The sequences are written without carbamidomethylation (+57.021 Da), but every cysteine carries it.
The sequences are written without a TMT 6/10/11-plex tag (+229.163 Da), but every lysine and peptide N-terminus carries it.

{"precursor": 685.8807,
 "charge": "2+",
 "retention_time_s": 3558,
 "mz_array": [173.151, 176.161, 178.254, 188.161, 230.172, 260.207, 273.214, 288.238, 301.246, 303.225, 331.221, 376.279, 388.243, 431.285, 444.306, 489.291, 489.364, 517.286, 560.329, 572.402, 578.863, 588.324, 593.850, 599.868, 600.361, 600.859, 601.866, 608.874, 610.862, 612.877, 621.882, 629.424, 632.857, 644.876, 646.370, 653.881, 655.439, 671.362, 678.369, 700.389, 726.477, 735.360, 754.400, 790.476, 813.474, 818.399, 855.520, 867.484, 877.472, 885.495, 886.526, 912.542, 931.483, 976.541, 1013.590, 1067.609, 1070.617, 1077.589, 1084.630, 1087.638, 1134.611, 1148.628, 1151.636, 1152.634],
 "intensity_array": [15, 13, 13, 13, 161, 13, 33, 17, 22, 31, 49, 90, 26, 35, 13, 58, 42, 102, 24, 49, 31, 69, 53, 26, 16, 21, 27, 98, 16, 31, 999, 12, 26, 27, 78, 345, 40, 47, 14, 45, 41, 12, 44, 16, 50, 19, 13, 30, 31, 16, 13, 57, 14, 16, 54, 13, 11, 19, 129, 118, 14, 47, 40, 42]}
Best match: TGEAM[+15.9949]M[+15.9949]IK
Conf.: very likely
Formula: C52[13C]8H105N11[15N]2O18S2
Precursor error: +8.6 ppm
Protein match: Extracellular solute-binding protein family 5 (Dhaf_3016, B8FZX8)
Position in protein: 262-269
Taxon: Desulfitobacterium hafniense
Precursor neutral mass: 1369.747 Da
Explained peaks: 230.172 = intact tag; 303.225 = a1; 331.221 = b1; 376.279 = y1; 388.243 = b2; 489.291 = a3; 489.364 = y2; 517.286 = b3; 560.329 = a4; 572.402 = y3-CH4SO; 588.324 = b4; 653.881 = prec-CH4SO^2+; 671.362 = b5-CH4SO; 735.360 = b5; 790.476 = y5-CH4SO; 818.399 = b6-CH4SO; 931.483 = b7-CH4SO; 976.541 = y7-CH4SO

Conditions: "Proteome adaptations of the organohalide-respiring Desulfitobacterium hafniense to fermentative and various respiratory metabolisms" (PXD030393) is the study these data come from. Organism(s): Desulfitobacterium hafniense DCB-2. The digest was prepared with trypsin. Which instrument and fragmentation? Orbitrap Fusion Lumos and HCD.